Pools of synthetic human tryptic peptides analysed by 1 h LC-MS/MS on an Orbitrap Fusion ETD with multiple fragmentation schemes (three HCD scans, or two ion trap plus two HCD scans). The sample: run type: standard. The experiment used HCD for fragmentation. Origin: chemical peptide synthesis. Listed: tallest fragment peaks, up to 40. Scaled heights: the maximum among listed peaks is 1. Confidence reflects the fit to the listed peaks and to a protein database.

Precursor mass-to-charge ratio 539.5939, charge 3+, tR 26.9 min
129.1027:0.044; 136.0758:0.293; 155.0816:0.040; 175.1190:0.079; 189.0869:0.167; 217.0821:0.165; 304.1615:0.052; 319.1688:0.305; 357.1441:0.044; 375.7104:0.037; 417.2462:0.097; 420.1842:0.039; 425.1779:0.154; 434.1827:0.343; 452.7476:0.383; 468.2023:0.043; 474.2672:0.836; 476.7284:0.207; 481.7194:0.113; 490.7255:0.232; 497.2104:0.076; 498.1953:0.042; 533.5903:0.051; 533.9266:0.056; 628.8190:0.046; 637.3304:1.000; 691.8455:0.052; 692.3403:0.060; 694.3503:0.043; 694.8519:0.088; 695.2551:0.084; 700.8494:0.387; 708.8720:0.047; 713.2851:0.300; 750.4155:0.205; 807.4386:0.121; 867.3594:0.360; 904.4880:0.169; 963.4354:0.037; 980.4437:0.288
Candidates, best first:
#1 SESGHSQPGLYGIER 99%
Elemental formula: C68H105N21O25 | Mass error: +0.5 ppm | Cleavages seen: 11 of 14 | Neutral mass: 1615.760 Da
What each peak is: 175.12: y1 +R; 304.16: y2 +E; 417.25: y3 +I; 474.27: y4 +G; 637.33: y5 +Y; 319.17: y5²⁺; 750.42: y6 +L; 375.71: y6²⁺; 807.44: y7 +G; 904.49: y8 +P; 452.75: y8²⁺; 628.82: y11²⁺ +HSQ; 700.85: y13²⁺ +SG; 217.08: b2 +SE; 498.20: b5 +SGH; 713.29: b7 +SQ; 357.14: b7²⁺; 867.36: b9 +PG; 434.18: b9²⁺; 980.44: b10 +L; 490.73: b10²⁺; 691.85: y13-H2O²⁺; 692.34: y13-NH3²⁺; 425.18: b9-H2O²⁺; 481.72: b10-H2O²⁺; 189.09: a2; 533.59: precursor-H2O³⁺; 155.08: int. PG; 136.08: imm Y; 533.93: precursor-H2O³⁺ M+1